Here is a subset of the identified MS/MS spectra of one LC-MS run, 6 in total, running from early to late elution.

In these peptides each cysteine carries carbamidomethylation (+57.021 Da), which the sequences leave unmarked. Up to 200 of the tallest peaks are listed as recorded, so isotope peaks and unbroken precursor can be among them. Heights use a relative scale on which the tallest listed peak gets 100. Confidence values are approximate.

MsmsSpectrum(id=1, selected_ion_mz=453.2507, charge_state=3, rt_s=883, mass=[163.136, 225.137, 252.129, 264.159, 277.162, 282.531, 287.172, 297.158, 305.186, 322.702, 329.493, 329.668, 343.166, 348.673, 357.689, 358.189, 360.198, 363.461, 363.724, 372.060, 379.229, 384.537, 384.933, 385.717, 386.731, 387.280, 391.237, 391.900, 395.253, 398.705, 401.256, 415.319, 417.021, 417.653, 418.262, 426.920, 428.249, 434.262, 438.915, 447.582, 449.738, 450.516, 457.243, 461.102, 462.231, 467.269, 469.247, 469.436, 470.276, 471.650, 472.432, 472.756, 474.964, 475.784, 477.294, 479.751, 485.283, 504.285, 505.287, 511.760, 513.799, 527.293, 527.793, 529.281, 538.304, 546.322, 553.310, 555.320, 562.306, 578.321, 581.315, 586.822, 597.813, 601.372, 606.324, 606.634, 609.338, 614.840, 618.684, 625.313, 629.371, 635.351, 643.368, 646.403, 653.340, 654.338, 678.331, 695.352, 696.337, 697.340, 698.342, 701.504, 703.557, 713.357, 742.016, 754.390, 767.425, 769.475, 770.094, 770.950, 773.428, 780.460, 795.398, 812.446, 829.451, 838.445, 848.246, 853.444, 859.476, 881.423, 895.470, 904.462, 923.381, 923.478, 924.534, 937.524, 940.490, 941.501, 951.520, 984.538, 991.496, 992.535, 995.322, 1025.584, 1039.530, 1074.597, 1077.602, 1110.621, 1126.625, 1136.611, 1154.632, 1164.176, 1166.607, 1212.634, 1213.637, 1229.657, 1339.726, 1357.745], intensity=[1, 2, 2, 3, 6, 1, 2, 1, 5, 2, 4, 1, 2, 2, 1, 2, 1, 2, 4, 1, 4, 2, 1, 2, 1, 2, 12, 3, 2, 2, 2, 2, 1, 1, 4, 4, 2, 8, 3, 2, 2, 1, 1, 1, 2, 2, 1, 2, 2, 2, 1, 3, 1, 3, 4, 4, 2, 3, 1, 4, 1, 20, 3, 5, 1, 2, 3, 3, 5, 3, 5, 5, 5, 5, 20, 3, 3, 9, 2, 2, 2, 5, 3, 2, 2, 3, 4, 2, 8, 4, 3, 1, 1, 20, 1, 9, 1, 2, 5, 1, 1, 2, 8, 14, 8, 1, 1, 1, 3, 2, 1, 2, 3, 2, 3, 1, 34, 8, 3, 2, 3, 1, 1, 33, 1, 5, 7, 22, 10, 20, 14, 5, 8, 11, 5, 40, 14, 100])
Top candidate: ADRRVDVQITGK, 0.99
Share of listed intensity explained: 45%
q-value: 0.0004
Ion assignments:
287.172,y3-H2O
305.186,y3
343.166,b3
348.673,b6-NH3 2+
418.262,y4
447.582,precursor-NH3 3+
462.231,b8-NH3 2+
527.293,b9 2+
527.793,b9 2+ isotope
546.322,y5
581.315,b5-NH3
597.813,b11-NH3 2+
606.324,b11 2+
635.351,y11-NH3 2+
695.352,b6-H2O
696.337,b6-NH3
697.340,b6-NH3 isotope
698.342,b6-NH3 2nd isotope
713.357,b6
795.398,b7-NH3
812.446,b7
859.476,y8
923.478,b8-NH3
940.490,b8
941.501,b8 isotope
1126.625,a10
1136.611,b10-H2O
1154.632,b10
1357.745,precursor

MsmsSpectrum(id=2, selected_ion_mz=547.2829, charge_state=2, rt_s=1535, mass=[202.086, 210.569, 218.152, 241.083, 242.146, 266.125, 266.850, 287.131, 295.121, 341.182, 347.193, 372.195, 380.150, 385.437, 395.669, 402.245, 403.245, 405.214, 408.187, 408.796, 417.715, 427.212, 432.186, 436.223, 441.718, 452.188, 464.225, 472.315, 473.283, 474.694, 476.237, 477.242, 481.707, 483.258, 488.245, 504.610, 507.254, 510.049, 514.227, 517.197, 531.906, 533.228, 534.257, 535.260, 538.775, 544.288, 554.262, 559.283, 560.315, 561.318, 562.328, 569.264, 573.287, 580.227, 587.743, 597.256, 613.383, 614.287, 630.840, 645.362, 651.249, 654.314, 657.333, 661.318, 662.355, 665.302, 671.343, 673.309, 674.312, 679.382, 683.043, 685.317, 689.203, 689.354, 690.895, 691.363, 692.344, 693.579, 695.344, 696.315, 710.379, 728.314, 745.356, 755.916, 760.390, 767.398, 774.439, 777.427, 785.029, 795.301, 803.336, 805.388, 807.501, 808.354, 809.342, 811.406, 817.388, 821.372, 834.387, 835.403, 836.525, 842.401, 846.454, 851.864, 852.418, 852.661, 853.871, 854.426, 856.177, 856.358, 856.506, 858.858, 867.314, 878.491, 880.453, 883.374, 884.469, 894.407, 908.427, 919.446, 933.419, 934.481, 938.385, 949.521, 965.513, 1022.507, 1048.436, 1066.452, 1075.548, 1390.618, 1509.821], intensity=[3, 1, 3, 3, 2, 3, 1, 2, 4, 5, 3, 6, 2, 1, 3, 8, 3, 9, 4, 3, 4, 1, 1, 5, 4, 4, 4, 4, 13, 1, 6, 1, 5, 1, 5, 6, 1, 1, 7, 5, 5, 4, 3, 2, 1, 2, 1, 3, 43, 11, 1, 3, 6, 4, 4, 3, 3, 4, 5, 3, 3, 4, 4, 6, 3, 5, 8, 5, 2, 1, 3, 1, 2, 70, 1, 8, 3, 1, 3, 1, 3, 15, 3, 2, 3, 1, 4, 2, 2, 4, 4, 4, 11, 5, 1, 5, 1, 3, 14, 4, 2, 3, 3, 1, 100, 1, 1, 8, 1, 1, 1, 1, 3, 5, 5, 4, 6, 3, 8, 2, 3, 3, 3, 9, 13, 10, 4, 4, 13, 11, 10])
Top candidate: QLYTGEVQR, 0.95
Share of listed intensity explained: 32%
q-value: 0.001
Ion assignments:
242.146,b2
402.245,y3
403.245,y3 isotope
405.214,b3
417.715,y7-H2O 2+
483.258,y8 2+
488.245,b4-H2O
538.775,precursor-NH3 2+
671.343,y6-H2O
689.354,y6
835.403,y7-NH3
852.418,y7
919.446,b8
965.513,y8

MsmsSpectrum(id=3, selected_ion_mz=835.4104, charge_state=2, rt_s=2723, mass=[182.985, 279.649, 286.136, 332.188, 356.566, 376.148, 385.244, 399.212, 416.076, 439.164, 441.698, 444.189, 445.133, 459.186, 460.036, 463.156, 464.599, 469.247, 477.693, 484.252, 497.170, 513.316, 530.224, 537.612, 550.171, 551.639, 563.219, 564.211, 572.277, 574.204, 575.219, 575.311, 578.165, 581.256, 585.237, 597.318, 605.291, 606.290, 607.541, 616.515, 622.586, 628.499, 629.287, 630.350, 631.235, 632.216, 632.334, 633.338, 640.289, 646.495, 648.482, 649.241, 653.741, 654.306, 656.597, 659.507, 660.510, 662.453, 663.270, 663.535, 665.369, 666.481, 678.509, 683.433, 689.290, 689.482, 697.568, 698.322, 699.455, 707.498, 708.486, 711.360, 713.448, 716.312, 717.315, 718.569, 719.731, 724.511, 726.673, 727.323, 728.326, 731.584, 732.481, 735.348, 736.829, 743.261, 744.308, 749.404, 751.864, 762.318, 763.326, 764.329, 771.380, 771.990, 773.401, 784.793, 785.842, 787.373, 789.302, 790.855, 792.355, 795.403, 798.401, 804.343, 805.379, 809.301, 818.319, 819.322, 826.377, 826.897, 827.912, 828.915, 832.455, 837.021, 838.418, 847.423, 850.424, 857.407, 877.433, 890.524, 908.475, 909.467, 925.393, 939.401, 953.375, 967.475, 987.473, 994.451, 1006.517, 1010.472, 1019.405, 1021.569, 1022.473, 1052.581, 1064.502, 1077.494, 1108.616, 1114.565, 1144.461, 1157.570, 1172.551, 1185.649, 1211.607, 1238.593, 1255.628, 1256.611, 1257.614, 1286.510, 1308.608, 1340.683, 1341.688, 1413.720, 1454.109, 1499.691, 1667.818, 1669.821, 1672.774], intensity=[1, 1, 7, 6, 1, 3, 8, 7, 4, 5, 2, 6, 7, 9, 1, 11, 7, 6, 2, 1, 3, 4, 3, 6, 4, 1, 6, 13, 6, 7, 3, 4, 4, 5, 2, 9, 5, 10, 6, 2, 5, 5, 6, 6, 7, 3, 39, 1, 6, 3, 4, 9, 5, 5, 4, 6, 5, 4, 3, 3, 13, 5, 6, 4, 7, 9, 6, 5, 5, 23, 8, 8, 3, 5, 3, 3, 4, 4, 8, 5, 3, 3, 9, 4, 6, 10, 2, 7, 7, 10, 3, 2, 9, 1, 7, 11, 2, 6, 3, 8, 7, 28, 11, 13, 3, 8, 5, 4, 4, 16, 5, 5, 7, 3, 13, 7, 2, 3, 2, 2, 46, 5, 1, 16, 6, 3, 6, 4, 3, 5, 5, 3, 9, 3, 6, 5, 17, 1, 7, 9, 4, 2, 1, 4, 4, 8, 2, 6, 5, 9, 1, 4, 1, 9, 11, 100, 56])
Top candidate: VADEM(+15.99)SILYGGSVNAK, 0.99
Share of listed intensity explained: 20%
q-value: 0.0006
Ion assignments:
286.136,b3
332.188,y3
575.311,y6
631.235,b6-H2O
632.334,y7
633.338,y7 isotope
649.241,b6
744.308,b7-H2O
762.318,b7
763.326,b7 isotope
764.329,b7 2nd isotope
795.403,y8
826.897,precursor-NH3 2+
857.407,b8-H2O
908.475,y9
1021.569,y10
1077.494,b10-H2O
1108.616,y11
1238.593,y12-NH3
1255.628,y12
1499.691,y14

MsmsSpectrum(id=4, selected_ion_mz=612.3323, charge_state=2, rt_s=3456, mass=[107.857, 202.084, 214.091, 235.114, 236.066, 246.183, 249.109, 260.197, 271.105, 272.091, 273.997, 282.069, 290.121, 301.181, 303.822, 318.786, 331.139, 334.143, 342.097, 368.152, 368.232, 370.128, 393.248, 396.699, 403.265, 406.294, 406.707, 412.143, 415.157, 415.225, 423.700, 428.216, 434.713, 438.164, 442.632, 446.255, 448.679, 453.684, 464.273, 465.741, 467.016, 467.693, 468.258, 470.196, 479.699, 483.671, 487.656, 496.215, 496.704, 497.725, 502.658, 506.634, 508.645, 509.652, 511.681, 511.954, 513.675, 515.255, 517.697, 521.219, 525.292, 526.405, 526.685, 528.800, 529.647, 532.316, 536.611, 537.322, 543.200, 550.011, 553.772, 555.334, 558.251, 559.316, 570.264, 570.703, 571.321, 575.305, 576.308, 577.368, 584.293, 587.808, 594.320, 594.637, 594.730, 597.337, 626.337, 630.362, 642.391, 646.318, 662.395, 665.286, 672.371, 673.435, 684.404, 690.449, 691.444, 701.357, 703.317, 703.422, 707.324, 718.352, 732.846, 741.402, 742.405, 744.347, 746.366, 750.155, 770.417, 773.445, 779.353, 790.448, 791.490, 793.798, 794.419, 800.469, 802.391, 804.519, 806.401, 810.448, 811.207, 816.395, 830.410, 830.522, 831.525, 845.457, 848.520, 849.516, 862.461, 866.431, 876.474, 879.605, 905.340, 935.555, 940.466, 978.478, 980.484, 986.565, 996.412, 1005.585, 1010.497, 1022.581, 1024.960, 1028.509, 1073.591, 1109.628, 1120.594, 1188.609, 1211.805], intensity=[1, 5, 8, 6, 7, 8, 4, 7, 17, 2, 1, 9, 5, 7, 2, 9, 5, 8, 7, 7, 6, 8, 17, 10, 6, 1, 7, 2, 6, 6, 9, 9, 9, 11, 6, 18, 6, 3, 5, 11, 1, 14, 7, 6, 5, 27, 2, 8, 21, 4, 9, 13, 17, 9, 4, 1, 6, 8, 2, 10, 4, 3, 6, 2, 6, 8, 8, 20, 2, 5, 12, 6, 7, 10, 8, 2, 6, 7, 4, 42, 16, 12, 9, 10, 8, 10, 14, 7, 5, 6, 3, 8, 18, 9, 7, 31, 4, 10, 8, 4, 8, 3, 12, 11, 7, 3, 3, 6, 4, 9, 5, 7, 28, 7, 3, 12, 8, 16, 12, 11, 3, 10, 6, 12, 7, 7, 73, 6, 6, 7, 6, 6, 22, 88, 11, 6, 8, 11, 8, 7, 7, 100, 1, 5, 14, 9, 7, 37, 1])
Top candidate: NSSSGTILAFVK, 0.99
Share of listed intensity explained: 31%
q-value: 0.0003
Ion assignments:
202.084,b2
246.183,y2
271.105,b3-H2O
272.091,b3-NH3
393.248,y3
415.157,b5-H2O
577.368,y5
673.435,y6-NH3
690.449,y6
791.490,y7
830.522,y8-H2O
831.525,y8-H2O isotope
848.520,y8
849.516,y8 isotope
935.555,y9
978.478,b10
1022.581,y10
1109.628,y11

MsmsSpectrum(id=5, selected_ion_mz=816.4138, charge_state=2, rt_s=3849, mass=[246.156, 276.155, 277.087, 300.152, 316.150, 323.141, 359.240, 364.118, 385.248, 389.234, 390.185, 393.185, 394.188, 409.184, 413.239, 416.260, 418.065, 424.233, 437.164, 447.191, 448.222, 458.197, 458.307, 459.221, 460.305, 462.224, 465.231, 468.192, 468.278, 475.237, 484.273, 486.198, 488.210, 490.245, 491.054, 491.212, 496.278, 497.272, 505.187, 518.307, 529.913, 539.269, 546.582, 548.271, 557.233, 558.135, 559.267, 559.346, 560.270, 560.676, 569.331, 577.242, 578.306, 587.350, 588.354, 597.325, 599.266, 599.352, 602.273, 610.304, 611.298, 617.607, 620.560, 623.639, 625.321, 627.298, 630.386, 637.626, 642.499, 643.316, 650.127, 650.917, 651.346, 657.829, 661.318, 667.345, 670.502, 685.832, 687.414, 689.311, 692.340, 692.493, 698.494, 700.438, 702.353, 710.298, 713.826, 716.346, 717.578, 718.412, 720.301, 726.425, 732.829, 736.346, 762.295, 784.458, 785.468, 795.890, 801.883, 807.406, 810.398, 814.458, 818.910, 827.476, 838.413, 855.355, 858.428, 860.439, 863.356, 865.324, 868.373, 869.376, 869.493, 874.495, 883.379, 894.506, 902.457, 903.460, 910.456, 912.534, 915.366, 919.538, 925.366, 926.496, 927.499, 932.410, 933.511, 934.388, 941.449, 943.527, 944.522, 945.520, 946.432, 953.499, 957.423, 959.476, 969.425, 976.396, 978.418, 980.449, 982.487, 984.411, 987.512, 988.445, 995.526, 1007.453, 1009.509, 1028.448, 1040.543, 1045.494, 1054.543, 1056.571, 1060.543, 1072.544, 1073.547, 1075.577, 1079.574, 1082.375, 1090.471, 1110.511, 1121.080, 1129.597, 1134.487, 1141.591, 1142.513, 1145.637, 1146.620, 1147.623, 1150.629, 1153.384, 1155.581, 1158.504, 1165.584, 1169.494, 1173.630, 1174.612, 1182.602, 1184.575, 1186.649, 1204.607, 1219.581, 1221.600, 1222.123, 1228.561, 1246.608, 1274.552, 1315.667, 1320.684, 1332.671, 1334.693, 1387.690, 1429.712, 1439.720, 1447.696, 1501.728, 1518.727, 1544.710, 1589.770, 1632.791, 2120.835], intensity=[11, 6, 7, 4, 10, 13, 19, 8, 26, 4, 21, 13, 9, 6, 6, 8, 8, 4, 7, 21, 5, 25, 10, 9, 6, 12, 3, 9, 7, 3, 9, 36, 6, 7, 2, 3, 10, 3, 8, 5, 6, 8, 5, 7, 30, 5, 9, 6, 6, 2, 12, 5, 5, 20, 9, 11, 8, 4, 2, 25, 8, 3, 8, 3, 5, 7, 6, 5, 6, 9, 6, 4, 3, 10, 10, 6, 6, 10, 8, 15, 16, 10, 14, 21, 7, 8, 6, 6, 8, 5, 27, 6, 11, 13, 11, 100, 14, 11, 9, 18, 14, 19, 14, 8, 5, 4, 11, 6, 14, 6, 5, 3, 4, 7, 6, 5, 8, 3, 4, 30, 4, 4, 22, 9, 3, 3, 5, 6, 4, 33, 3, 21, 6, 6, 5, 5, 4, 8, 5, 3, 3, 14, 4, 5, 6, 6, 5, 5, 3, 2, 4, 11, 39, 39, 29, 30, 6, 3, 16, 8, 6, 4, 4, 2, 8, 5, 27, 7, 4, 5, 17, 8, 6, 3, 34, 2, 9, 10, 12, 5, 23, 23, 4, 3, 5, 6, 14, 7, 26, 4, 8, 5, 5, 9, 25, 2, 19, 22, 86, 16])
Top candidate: (-17.03)-QPGGYAYQPGLTLQR, 0.99
Share of listed intensity explained: 19%
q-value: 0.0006
Ion assignments:
323.141,b4
416.260,y3
468.192,b5-H2O
486.198,b5
557.233,b6
630.386,y5
687.414,y6
720.301,b7
784.458,y7
785.468,y7 isotope
807.406,precursor-H2O 2+
894.506,y8-H2O
912.534,y8
984.411,b10-H2O
1075.577,y9
1129.597,y10-NH3
1146.620,y10
1147.623,y10 isotope
1439.720,b14-H2O

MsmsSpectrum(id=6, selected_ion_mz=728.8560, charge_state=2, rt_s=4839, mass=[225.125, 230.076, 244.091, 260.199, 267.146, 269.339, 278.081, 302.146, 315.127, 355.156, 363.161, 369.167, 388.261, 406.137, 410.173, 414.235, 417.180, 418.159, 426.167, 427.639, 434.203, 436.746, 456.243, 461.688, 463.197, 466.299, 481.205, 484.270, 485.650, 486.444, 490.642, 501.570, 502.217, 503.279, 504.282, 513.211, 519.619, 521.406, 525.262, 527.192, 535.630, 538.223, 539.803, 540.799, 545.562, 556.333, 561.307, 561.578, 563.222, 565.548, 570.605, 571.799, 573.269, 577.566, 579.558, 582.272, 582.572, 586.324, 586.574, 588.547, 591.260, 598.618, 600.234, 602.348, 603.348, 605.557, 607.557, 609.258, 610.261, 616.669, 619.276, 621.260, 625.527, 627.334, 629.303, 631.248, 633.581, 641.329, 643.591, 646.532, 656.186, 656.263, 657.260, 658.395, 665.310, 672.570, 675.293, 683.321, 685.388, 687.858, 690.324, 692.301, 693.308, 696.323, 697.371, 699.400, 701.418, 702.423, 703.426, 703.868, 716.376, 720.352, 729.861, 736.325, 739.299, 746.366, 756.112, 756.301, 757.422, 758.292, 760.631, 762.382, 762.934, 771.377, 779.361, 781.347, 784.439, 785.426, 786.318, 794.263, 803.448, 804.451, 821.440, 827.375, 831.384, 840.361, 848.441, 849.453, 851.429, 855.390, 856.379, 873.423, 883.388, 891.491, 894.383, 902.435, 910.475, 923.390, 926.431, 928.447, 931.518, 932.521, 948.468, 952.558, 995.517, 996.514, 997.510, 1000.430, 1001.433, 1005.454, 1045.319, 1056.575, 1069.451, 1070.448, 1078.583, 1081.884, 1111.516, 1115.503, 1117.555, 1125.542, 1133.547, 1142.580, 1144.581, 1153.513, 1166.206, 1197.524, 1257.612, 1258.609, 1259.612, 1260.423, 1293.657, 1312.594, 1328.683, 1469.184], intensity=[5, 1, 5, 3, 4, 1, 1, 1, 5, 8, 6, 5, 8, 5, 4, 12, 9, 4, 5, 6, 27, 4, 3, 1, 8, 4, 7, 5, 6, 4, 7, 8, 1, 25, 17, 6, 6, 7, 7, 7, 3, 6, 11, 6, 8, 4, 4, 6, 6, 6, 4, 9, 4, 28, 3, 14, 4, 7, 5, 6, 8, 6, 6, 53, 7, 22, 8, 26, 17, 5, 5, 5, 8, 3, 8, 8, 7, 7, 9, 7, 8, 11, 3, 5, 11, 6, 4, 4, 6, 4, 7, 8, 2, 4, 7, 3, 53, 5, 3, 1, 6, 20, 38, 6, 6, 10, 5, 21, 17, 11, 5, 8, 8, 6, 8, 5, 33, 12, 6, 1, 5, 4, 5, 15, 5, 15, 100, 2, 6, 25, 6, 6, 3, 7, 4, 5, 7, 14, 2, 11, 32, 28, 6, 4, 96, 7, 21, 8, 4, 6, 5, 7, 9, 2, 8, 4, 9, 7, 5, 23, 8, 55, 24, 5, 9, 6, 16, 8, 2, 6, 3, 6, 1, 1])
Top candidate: AGADFFM(+15.99)VVDQLK, 0.99
Share of listed intensity explained: 41%
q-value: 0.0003
Ion assignments:
244.091,int(GAD)
260.199,y2
315.127,b4
388.261,y3
456.243,int(VDQL)
481.205,int(ADFF)
503.279,y4
504.282,y4 isotope
571.799,y9 2+
591.260,b6-H2O
602.348,y5
603.348,y5 isotope
609.258,b6
610.261,b6 isotope
629.303,y10 2+
692.301,b7-CH4SO
693.308,b7-CH4SO isotope
701.418,y6
702.423,y6 isotope
703.426,y6 2nd isotope
720.352,precursor-NH3 2+
756.301,b7
848.441,y7
931.518,y8-CH4SO
932.521,y8-CH4SO isotope
995.517,y8
996.514,y8 isotope
1069.451,b10
1070.448,b10 isotope
1078.583,y9-CH4SO
1125.542,y9-NH3
1142.580,y9
1197.524,b11
1257.612,y10
1258.609,y10 isotope
1259.612,y10 2nd isotope

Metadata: The digestion used trypsin. Data acquired on timsTOF Pro.